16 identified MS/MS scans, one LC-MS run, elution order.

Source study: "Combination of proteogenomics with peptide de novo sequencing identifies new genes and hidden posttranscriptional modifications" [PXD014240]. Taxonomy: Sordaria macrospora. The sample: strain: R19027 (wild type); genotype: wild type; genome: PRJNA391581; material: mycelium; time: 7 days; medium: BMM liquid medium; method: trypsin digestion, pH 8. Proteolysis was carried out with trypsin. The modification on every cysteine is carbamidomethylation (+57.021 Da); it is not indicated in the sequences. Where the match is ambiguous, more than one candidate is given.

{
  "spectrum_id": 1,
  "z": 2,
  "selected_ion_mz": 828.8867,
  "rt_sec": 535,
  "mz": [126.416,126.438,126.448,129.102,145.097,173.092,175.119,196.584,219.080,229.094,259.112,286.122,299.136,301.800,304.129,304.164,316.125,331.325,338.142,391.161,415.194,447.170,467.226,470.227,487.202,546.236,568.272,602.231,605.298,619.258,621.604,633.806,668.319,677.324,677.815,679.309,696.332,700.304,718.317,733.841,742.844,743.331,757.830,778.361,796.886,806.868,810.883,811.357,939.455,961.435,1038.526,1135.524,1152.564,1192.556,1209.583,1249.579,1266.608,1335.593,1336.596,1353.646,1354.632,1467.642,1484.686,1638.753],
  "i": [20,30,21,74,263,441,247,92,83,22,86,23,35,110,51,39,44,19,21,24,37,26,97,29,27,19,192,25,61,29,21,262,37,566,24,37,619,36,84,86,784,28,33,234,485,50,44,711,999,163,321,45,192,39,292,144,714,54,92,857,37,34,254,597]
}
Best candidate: TAMSGGNVKDQTYER
Est. probability: 99%
Peak labels: 939.455 y7, 1353.646 y12, 742.844 y13 2+, 1266.608 y11, 811.357 y6, 696.332 y5, 677.324 y12 2+, 173.092 b2, 1038.526 y8, 1209.583 y10, 145.097 a2, 633.806 y11 2+, 1484.686 y13, 175.119 y1, 778.361 y14 2+, 568.272 y4, 1152.564 y9, 961.435 b10, 1249.579 y11-NH3, 467.226 y3, 1336.596 b13-NH3, 733.841 y13-H2O 2+, 718.317 b8, 219.080 internal-MS, 605.298 y10 2+, 1335.593 b13-H2O, 304.129 b3, 1135.524 y9-NH3, 316.125 internal-SGGN, 1192.556 y10-NH3, 304.164 y2, 679.309 y5-NH3, 668.319 y12-H2O 2+, 415.194 b9-NH3 2+, 700.304 b8-H2O, 1467.642 y13-NH3, 470.227 y7 2+, 619.258 b7, 487.202 b6-H2O, 602.231 b7-NH3, 391.161 b4, 286.122 b3-H2O, 229.094 internal-GGN

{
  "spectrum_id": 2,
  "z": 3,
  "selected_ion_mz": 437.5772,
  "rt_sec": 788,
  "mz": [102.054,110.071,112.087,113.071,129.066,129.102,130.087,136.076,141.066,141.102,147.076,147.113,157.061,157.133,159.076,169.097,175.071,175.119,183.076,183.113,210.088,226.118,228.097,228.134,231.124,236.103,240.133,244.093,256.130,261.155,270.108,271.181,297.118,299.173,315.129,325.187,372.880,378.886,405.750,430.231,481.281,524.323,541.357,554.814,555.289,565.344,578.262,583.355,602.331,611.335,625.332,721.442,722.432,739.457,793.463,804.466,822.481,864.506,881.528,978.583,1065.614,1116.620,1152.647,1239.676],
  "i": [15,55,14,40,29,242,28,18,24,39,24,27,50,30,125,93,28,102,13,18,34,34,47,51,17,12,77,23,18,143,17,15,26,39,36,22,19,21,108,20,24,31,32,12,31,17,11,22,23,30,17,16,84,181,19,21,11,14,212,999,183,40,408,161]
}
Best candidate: ASSSPAAPTPLRR
Est. probability: 99%
Peak labels: 978.583 y9, 1152.647 y11, 881.528 y8, 1065.614 y10, 739.457 y6, 1239.676 y12, 159.076 b2, 405.750 y7 2+, 175.119 y1, 169.097 internal-PA, 722.432 y6-NH3, 240.133 internal-PAA, 157.061 internal-SS-H2O, 228.097 b3-H2O, 141.102 internal-PA-CO, 315.129 b4-H2O, 541.357 y4, 611.335 y12-H2O 2+, 175.071 internal-SS, 141.066 b2-H2O, 481.281 y9-NH3 2+, 147.076 internal-SS-CO, 793.463 y7-NH3, 256.130 internal-SPA, 565.344 internal-PTPLR, 721.442 y6-H2O, 271.181 y4 2+, 112.087 immonium R-NH3, 864.506 y8-NH3

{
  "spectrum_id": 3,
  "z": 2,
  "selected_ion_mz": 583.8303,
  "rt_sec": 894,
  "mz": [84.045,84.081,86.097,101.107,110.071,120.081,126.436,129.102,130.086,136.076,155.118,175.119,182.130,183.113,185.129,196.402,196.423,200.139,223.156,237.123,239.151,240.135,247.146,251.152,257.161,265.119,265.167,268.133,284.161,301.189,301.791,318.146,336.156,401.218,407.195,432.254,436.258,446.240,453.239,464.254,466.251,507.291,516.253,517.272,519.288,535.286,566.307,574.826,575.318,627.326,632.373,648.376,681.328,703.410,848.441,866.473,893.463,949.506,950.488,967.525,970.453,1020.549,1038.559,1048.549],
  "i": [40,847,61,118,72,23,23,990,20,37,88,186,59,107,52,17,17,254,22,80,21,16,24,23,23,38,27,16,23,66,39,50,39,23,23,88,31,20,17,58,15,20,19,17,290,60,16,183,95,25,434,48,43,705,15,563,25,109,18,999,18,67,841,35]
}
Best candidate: KATYALSSAVR
Est. probability: 99%
Peak labels: 967.525 y9, 84.081 immonium K-NH3, 1038.559 y10, 703.410 y7, 866.473 y8, 632.373 y6, 519.288 y5, 200.139 b2, 175.119 y1, 574.826 p-H2O 2+, 101.107 a1, 949.506 y9-H2O, 183.113 b2-NH3, 575.318 p-NH3 2+, 432.254 y4, 237.123 internal-TY-CO, 1020.549 y10-H2O, 301.189 b3, 86.097 immonium L/I, 535.286 b5, 182.130 b2-H2O, 464.254 b4, 185.129 internal-AL, 318.146 internal-ATY-H2O, 648.376 b6, 336.156 internal-ATY, 265.119 internal-TY, 136.076 immonium Y, 436.258 a4, 893.463 b9, 284.161 b3-NH3, 257.161 y2-NH3, 407.195 internal-ATYA, 507.291 a5, 446.240 b4-H2O, 950.488 y9-NH3, 517.272 b5-H2O

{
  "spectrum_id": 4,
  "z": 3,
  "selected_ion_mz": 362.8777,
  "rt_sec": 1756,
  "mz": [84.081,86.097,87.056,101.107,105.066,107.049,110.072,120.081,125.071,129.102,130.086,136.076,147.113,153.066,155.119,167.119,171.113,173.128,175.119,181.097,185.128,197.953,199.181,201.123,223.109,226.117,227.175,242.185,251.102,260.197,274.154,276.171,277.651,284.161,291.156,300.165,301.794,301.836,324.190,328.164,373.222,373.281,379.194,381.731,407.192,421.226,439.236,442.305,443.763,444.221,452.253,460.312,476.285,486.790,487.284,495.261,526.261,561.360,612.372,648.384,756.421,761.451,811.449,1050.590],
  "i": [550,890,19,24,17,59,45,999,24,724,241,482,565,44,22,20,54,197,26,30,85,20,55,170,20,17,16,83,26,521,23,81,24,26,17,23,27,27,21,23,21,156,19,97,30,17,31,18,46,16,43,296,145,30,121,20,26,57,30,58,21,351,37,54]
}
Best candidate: FKYSTSILK
Est. probability: 99%
Peak labels: 120.081 immonium F, 86.097 immonium L/I, 129.102 y1-H2O, 147.113 y1, 84.081 immonium K-NH3, 260.197 y2, 136.076 immonium Y, 460.312 y4, 130.086 y1-NH3, 173.128 internal-SI-CO, 201.123 internal-SI, 373.281 y3, 242.185 y2-H2O, 276.171 b2, 648.384 y6, 561.360 y5, 199.181 internal-IL-CO, 811.449 y7, 439.236 b3, 251.102 internal-YS, 526.261 b4, 101.107 immonium K, 223.109 internal-YS-CO, 442.305 y4-H2O, 421.226 b3-H2O, 227.175 internal-IL

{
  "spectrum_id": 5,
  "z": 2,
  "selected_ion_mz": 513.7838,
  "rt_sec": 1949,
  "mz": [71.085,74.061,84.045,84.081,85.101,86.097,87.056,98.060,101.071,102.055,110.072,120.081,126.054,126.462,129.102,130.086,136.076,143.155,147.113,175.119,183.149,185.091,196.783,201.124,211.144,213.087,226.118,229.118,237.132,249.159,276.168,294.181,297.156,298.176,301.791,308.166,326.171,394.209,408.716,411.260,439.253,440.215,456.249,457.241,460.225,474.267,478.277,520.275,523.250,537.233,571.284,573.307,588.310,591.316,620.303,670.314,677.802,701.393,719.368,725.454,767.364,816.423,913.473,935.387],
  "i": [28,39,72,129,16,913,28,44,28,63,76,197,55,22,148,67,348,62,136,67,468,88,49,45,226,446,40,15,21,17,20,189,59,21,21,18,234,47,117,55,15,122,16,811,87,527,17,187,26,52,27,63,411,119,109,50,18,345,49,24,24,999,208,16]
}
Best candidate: LPDINPTTR
Est. probability: 99%
Peak labels: 816.423 y7, 86.097 immonium L/I, 457.241 y8 2+, 474.267 y4, 183.149 a2, 213.087 internal-PD, 588.310 y5, 701.393 y6, 326.171 b3, 211.144 b2, 913.473 y8, 440.215 internal-PDIN, 408.716 y7 2+, 185.091 internal-PD-CO, 175.119 y1, 411.260 a4, 201.124 internal-DI-CO, 74.061 immonium T, 87.056 immonium N, 571.284 y5-NH3, 298.176 a3, 276.168 y2, 229.118 internal-DI, 439.253 b4

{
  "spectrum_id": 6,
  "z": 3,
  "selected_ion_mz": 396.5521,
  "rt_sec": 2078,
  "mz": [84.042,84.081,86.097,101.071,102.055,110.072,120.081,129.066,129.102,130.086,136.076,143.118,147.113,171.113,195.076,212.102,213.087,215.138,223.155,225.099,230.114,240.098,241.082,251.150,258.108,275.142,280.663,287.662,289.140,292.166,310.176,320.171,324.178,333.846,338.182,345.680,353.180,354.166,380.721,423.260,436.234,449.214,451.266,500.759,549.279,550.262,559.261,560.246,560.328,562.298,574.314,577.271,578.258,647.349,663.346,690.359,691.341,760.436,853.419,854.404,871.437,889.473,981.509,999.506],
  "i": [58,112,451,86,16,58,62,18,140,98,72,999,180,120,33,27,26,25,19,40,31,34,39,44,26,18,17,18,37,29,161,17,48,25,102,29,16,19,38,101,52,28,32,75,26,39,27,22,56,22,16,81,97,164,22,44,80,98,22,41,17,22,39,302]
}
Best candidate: GIQELSHLYK
Est. probability: 99%
Peak labels: 143.118 a2, 86.097 immonium L/I, 147.113 y1, 647.349 y5, 310.176 y2, 129.102 y1-H2O, 171.113 b2, 84.081 immonium K-NH3, 338.182 internal-LSH, 423.260 y3, 130.086 y1-NH3, 760.436 y6, 101.071 immonium Q, 500.759 y8-NH3 2+, 136.076 immonium Y, 110.072 immonium H, 436.234 y7-H2O 2+, 324.178 y5 2+, 251.150 internal-HL, 225.099 internal-SH, 380.721 y6 2+, 240.098 internal-QE-H2O, 451.266 internal-LSHL, 230.114 internal-QE-CO, 292.166 y2-H2O, 258.108 internal-QE, 889.473 y7, 223.155 internal-HL-CO, 320.171 internal-LSH-H2O, 280.663 y4 2+, 102.055 immonium E

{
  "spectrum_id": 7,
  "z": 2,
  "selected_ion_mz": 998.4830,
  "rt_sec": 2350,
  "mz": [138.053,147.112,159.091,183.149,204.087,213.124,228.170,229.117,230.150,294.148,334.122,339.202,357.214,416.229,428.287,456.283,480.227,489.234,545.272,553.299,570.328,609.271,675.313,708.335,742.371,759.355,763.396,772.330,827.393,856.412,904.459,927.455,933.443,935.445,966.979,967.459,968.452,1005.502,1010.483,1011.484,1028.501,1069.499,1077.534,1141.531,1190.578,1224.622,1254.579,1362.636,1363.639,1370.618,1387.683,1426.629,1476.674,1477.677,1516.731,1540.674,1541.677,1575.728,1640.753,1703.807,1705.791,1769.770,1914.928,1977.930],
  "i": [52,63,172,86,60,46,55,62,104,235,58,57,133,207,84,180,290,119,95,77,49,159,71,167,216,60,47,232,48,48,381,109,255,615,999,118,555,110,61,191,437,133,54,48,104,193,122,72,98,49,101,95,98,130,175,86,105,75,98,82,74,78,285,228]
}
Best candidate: KVEVNGDNATPVYEWM(ox)K
Est. probability: 99%
Peak labels: 968.452 y7, 1028.501 b10, 904.459 y7-CH4SO, 480.227 y3, 294.148 y2, 772.330 y5, 742.371 b7, 416.229 y3-CH4SO, 1224.622 b12, 1011.484 b10-NH3, 456.283 b4, 1516.731 b14, 159.091 immonium W, 708.335 y5-CH4SO, 609.271 y4, 1069.499 y8, 357.214 b3, 1477.677 y13-CH4SO 13C, 1254.579 y10, 489.234 internal-PVYE, 1005.502 y8-CH4SO, 927.455 b9, 1541.677 y13 13C, 230.150 y2-CH4SO, 1190.578 y10-CH4SO, 1387.683 b13, 1476.674 y13-CH4SO, 1363.639 y12-CH4SO 13C, 545.272 y4-CH4SO, 1426.629 y12, 1540.674 y13, 428.287 a4, 553.299 b5-NH3, 1362.636 y12-CH4SO, 675.313 internal-PVYEW, 147.112 y1, 229.117 internal-VE, 1010.483 b10-H2O, 334.122 internal-WM(ox), 339.202 b3-H2O, 228.170 b2, 570.328 b5, 856.412 b8

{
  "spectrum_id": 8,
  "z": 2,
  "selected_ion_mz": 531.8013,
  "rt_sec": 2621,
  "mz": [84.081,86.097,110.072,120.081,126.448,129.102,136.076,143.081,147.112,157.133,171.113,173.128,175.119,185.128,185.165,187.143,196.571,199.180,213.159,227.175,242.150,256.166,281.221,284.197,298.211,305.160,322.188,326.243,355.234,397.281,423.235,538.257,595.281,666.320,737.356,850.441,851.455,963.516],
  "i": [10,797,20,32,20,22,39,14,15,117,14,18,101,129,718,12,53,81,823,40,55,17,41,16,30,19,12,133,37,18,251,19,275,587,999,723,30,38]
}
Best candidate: VLIAAGDTFR
Est. probability: 99%
Peak labels: 737.356 y7, 213.159 b2, 86.097 immonium L/I, 850.441 y8, 185.165 a2, 666.320 y6, 595.281 y5, 423.235 y3, 326.243 b3, 185.128 internal-IA, 157.133 internal-IA-CO, 175.119 y1, 199.180 internal-LI-CO, 227.175 internal-LI, 963.516 y9, 120.081 immonium F, 298.211 internal-LIA, 538.257 y4, 305.160 y2-NH3, 397.281 b4, 256.166 internal-IAA, 143.081 internal-AA, 322.188 y2

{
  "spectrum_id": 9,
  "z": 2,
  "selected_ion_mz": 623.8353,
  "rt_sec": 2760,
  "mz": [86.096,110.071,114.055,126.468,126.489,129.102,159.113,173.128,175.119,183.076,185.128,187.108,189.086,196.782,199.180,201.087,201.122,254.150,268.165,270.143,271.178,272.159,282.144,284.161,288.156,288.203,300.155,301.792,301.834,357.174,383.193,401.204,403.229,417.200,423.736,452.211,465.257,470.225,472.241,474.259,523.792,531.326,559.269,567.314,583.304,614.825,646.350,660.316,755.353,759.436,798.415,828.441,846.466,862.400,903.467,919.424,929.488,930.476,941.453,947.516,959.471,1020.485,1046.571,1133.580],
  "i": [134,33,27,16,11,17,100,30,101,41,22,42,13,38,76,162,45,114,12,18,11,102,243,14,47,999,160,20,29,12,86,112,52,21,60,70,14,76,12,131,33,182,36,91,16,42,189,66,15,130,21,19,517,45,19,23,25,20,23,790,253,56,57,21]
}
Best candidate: (ac)-ASVTSLDKDLR
Est. probability: 99%
Peak labels: 288.203 y2, 947.516 y8, 846.466 y7, 959.471 b9, 282.144 b3-H2O, 646.350 y5, 531.326 y4, 201.087 b2, 300.155 b3, 86.096 immonium L/I, 474.259 y8 2+, 759.436 y6, 401.204 b4, 272.159 a3, 175.119 y1, 159.113 internal-SV-CO, 567.314 y10 2+, 383.193 b4-H2O, 470.225 b5-H2O, 423.736 y7 2+, 1046.571 y9, 403.229 y3, 288.156 internal-SVT, 201.122 internal-VT, 187.108 internal-SV, 614.825 p-H2O 2+, 183.076 b2-H2O, 523.792 y9 2+, 173.128 internal-VT-CO, 114.055 b1, 941.453 b9-H2O, 417.200 internal-TSLD, 270.143 internal-SVT-H2O, 583.304 b6-H2O, 465.257 y8-H2O 2+, 189.086 internal-TS, 472.241 internal-LDKD, 271.178 y2-NH3

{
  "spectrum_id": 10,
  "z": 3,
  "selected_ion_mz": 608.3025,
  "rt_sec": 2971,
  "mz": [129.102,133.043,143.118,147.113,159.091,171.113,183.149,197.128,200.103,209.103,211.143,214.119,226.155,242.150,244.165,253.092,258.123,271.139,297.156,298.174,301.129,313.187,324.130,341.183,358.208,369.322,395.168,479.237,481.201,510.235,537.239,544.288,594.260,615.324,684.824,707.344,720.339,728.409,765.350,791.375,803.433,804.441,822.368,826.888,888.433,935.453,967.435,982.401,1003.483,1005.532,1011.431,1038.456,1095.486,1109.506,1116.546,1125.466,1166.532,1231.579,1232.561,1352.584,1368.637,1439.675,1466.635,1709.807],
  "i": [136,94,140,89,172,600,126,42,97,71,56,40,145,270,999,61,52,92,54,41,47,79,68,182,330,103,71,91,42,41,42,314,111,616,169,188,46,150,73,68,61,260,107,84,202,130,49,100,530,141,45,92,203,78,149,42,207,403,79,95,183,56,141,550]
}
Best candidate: LGAAAAHDIDCLAWNPK
Est. probability: 99%
Peak labels: 244.165 y2, 615.324 y5, 171.113 b2, 1709.807 y16, 1231.579 y10, 358.208 y3, 544.288 y4, 242.150 b3, 1095.486 b11, 888.433 y7, 707.344 b8, 1368.637 y11, 341.183 y3-NH3, 159.091 immonium W, 684.824 y11 2+, 728.409 y6, 1116.546 y9, 226.155 y2-H2O, 143.118 a2, 129.102 y1-H2O, 935.453 b10, 200.103 internal-GAA, 133.043 immonium C(cam), 271.139 internal-GAAA, 147.113 y1, 826.888 y15 2+, 313.187 b4, 209.103 internal-AH, 395.168 internal-AAHD, 791.375 y14 2+, 324.130 internal-AHD, 253.092 internal-HD, 1439.675 y12, 258.123 internal-AW, 301.129 internal-WN, 720.339 y12 2+, 481.201 internal-HDID, 214.119 internal-AAA

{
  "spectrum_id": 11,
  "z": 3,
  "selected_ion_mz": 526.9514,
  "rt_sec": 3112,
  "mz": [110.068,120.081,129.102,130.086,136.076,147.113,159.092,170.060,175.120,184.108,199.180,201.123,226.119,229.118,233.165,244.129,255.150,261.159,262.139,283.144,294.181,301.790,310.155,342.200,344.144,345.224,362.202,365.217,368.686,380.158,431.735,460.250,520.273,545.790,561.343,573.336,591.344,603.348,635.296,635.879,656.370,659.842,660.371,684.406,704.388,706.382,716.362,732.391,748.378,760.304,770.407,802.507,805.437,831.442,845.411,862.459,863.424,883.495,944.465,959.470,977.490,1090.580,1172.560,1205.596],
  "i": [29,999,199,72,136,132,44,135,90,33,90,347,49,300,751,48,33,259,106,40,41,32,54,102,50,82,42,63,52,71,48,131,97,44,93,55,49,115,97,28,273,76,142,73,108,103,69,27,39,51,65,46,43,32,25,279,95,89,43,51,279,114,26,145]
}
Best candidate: VDKFLIDLDGTTNK
Est. probability: 99%
Peak labels: 120.081 immonium F, 261.159 y2, 129.102 y1-H2O, 147.113 y1, 603.348 b5, 342.200 internal-LID, 520.273 y5, 635.296 y6, 863.424 y8, 659.842 b12 2+, 130.086 y1-NH3, 959.470 y9-NH3, 344.144 internal-DLD, 244.129 y2-NH3, 362.202 y3, 748.378 y7, 845.411 y8-H2O

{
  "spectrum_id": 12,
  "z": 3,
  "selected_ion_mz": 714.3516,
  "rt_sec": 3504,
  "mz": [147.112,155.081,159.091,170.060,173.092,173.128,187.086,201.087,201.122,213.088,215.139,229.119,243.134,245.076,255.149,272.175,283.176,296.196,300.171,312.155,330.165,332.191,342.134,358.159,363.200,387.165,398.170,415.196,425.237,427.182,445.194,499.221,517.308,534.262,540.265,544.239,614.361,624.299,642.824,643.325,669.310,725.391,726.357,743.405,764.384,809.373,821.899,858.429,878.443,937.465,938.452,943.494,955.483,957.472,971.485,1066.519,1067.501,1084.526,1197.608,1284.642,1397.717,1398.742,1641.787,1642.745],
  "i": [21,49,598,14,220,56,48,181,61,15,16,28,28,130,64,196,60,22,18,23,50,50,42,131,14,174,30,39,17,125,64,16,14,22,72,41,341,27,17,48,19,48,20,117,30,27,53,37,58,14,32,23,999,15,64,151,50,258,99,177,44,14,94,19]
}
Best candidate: AEWIDELSIEPDEPGKGQK
Est. probability: 99%
Peak labels: 955.483 y9, 159.091 immonium W, 614.361 y6, 1084.526 y10, 173.092 a2, 272.175 internal-WI-CO, 201.087 b2, 1284.642 y12, 387.165 b3, 1066.519 y10-H2O, 358.159 internal-IDE, 245.076 internal-DE, 743.405 y7, 1197.608 y11, 1641.787 y15, 445.194 internal-DELS, 201.122 internal-LS, 283.176 internal-PGK, 173.128 internal-LS-CO, 1067.501 y10-NH3, 330.165 internal-ELS, 332.191 y3, 155.081 internal-PG, 725.391 y7-H2O, 1397.717 y13, 544.239 internal-EWID, 415.196 internal-WID, 858.429 y8, 938.452 y9-NH3, 229.119 internal-ID, 243.134 internal-EL, 624.299 internal-PDEPGK, 312.155 internal-ELS-H2O, 147.112 y1, 300.171 internal-WI, 642.824 y12 2+, 215.139 internal-EL-CO, 213.088 internal-PD, 937.465 y9-H2O, 363.200 y7-H2O 2+, 517.308 y5

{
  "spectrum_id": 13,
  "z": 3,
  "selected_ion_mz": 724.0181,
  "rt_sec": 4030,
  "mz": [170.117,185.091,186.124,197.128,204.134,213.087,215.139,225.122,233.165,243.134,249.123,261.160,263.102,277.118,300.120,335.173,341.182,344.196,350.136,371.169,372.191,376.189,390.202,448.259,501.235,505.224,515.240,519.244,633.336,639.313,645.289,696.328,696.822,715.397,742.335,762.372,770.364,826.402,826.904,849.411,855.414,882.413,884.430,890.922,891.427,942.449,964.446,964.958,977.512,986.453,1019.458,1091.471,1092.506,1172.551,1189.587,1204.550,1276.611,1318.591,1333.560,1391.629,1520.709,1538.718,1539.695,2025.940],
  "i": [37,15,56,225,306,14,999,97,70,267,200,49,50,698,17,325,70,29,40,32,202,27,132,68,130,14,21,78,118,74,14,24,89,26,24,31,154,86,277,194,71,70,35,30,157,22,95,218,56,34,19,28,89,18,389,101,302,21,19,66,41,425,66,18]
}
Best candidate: EIFEIFDSPDKSEGQIMGK
Est. probability: 99%
Peak labels: 215.139 a2, 277.118 internal-FE, 1538.718 y14, 1189.587 y11, 335.173 y3, 204.134 y2, 1276.611 y12, 243.134 b2, 372.191 b3-H2O, 249.123 internal-FE-CO, 849.411 y8, 390.202 b3, 501.235 b4-H2O, 633.336 y6, 225.122 b2-H2O, 964.446 y17 2+, 826.402 y15 2+, 519.244 b4, 233.165 internal-IF-CO, 341.182 internal-PDK, 882.413 y16-NH3 2+, 448.259 y4, 1391.629 y13, 977.512 y9, 186.124 y2-H2O, 263.102 internal-FD, 261.160 internal-IF, 350.136 internal-FDS, 762.372 y7, 890.922 y16 2+, 376.189 internal-IFD, 696.328 y13 2+, 1172.551 y11-NH3, 300.120 internal-DSP, 185.091 internal-SP, 213.087 internal-PD

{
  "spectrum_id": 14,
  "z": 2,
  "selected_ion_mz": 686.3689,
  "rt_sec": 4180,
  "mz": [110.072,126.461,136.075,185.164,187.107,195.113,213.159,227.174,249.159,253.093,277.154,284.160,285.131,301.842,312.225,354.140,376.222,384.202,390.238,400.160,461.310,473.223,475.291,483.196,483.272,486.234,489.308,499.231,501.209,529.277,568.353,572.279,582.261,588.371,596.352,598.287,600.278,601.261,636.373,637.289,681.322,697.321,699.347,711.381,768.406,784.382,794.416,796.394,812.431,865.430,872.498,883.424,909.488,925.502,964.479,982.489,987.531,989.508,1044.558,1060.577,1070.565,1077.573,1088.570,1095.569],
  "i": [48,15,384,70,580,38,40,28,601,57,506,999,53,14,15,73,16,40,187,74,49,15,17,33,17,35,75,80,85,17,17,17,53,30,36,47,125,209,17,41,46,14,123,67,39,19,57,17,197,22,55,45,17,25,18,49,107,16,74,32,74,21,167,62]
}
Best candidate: YLLVVFHDTPPA
Est. probability: 99%
Peak labels: 284.160 y3, 249.159 a2, 187.107 y2, 277.154 b2, 136.075 immonium Y, 390.238 b3, 1088.570 b9, 987.531 b8, 501.209 internal-FHDT, 499.231 internal-VFHD, 489.308 b4, 400.160 internal-FHD, 1070.565 b9-H2O, 354.140 internal-HDT, 185.164 internal-LV-CO, 1095.569 y10, 253.093 internal-HD, 872.498 b7, 285.131 internal-FH, 982.489 y9, 461.310 a4, 110.072 immonium H, 883.424 y8, 637.289 y6, 213.159 internal-LV, 384.202 internal-VFH, 195.113 internal-PP, 1060.577 a9, 588.371 b5, 227.174 internal-LL, 865.430 y8-H2O, 1077.573 y10-H2O, 964.479 y9-H2O, 483.272 internal-VVFH, 312.225 internal-LVV

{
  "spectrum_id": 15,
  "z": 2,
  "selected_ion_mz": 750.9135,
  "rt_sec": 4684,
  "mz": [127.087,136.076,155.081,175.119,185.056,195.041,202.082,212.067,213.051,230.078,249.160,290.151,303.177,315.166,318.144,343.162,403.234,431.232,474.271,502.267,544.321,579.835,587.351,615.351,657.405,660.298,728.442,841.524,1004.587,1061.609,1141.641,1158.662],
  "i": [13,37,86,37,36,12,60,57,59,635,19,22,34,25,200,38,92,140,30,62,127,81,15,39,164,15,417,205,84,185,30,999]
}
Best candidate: DNIPGYIALLQQR
Est. probability: 99%
Peak labels: 1158.662 y10, 230.078 b2, 728.442 y6, 841.524 y7, 318.144 internal-PGY, 1061.609 y9, 657.405 y5, 431.232 y3, 544.321 y4, 155.081 internal-PG, 1004.587 y8, 579.835 y10 2+, 502.267 internal-PGYIA, 202.082 a2, 213.051 b2-NH3, 212.067 b2-H2O, 615.351 internal-PGYIAL, 343.162 b3, 175.119 y1, 136.076 immonium Y, 303.177 y2, 1141.641 y10-NH3, 315.166 a3, 660.298 b6, 127.087 internal-PG-CO

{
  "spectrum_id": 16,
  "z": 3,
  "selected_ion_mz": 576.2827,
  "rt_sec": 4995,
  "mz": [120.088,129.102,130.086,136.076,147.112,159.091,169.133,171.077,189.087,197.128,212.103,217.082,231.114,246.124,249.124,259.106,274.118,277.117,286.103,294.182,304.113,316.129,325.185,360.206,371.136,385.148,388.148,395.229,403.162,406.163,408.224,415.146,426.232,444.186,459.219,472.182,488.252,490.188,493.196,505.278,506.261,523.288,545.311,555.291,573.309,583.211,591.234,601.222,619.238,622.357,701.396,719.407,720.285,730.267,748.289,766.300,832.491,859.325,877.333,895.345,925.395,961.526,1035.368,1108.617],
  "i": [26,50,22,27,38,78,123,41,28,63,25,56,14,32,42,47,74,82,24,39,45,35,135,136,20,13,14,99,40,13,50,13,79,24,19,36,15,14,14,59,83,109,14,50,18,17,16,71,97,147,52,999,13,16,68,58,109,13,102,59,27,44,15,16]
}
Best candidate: TDSWEFELPVQTFK
Est. probability: 99%
Peak labels: 719.407 y6, 622.357 y5, 360.206 y6 2+, 325.185 internal-PVQ, 169.133 internal-PV-CO, 523.288 y4, 832.491 y7, 877.333 b7-H2O, 395.229 y3, 619.238 b5, 506.261 y4-NH3, 277.117 internal-EF, 426.232 internal-PVQT, 159.091 immonium W, 274.118 internal-SW, 601.222 b5-H2O, 748.289 b6-H2O, 197.128 internal-PV, 505.278 y4-H2O, 895.345 b7, 766.300 b6, 217.082 b2, 701.396 y6-H2O, 129.102 y1-H2O, 259.106 internal-EF-H2O, 304.113 b3, 961.526 y8, 249.124 internal-TF, 403.162 internal-SWE, 294.182 y2, 147.112 y1, 472.182 b4-H2O, 316.129 internal-WE, 246.124 internal-SW-CO, 189.087 a2, 286.103 b3-H2O, 130.086 y1-NH3, 1108.617 y9, 388.148 internal-EFE-H2O, 231.114 internal-TF-H2O, 490.188 b4, 406.163 internal-EFE, 385.148 internal-SWE-H2O